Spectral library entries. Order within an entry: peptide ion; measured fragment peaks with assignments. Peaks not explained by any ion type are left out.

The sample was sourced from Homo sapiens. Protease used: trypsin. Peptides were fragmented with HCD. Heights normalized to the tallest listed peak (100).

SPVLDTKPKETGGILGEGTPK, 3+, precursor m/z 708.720
102.055 5 immonium E
129.103 100 y1-H2O
130.087 6 y1-NH3
147.113 9 y1
157.097 39 a2
169.134 8 internal PV-CO
185.092 44 b2
197.129 8 internal PV
226.155 7 y2-H2O
244.166 45 y2
258.145 15 internal KE
266.150 6 b3-H2O
284.161 56 b3
369.250 6 a4
397.245 7 b4
588.299 15 y6
627.346 5 b12^2+
647.363 5 y19^3+
679.713 21 y20^3+
683.371 5 y7-H2O
692.378 19 y14^2+
701.383 15 y7
702.719 18 precursor-H2O^3+
703.053 32 precursor-NH3^3+
806.951 33 y16^2+
855.948 6 y17-NH3^2+
864.467 53 y17^2+
911.999 17 y18-H2O^2+
921.005 65 y18^2+
928.507 15 y10
970.538 34 y19^2+
1029.560 13 y11
1383.742 8 y14
Chance of being right: 0.90